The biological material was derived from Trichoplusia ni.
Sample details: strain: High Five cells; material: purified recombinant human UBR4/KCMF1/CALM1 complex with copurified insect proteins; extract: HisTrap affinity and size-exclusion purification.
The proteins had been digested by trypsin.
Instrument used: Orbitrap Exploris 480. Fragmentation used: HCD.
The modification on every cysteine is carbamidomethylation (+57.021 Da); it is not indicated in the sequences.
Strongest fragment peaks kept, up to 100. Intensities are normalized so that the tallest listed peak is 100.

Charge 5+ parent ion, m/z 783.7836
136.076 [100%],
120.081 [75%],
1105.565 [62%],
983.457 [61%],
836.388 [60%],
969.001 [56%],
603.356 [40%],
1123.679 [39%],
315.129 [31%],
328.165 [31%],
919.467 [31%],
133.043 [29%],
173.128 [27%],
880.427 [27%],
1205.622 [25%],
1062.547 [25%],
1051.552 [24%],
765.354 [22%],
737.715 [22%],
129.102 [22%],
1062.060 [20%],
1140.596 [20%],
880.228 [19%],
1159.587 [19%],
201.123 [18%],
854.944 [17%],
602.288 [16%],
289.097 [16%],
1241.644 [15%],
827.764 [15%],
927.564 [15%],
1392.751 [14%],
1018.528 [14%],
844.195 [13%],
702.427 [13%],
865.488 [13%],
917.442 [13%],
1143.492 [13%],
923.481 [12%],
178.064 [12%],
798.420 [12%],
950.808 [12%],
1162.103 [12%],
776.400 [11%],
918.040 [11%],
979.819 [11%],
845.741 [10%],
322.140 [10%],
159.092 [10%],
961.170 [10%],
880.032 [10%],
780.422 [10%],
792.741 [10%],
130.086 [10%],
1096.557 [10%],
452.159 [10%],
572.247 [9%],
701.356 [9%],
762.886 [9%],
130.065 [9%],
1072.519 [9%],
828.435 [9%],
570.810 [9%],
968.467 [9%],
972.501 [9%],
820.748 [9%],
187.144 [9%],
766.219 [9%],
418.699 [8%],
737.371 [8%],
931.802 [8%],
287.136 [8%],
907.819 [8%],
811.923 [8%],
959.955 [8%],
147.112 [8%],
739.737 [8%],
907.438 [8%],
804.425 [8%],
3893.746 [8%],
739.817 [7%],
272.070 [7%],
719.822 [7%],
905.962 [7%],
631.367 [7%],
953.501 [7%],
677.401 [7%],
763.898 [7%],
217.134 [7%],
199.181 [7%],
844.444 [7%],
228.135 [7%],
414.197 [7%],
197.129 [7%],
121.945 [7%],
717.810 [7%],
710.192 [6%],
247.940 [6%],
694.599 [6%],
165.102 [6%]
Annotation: y1 +K 147.112, y6 603.356, y7 +V 702.427, y8 +Y 865.488, y10 +GE 1051.552, y14(2+) 762.886, y16(2+) +AI 854.944, y17(2+) +E 919.467, y18(2+) +V 969.001, y19(2+) +V 1018.528, y20(2+) +S 1062.060, y21(2+) +S 1105.565, y21(3+) 737.371, y22(2+) +I 1162.103, y23(2+) +S 1205.622, y24(3+) +A 827.764, b8 602.288, b9 +Y 765.354, b10 +A 836.388, b10(2+) 418.699, b11 +F 983.457, b12 +C 1143.492, b12(2+) 572.247, b14(2+) +QY 717.810, y1-18 129.102, y1-17 130.086, y21-18(2+) 1096.557, internal SI-28 173.128, internal SI 201.123, internal CQ 289.097, internal YAS 322.140, internal CQY 452.159, immonium F 120.081, immonium C(cam) 133.043, immonium Y 136.076
Leading candidate: KGSSGGAGYAFCQYASISSVVEAIRAMDGEYVGGSRVK, probability 99%
PTMs: only the fixed ones | Monoisotopic mass: 3913.8727 Da | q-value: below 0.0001 | Neutral mass: 3913.882 Da | Stretches of unproven order: K1-G8, Q13-Y14, A23-I24, R25-D28, G29-E30, G33-V37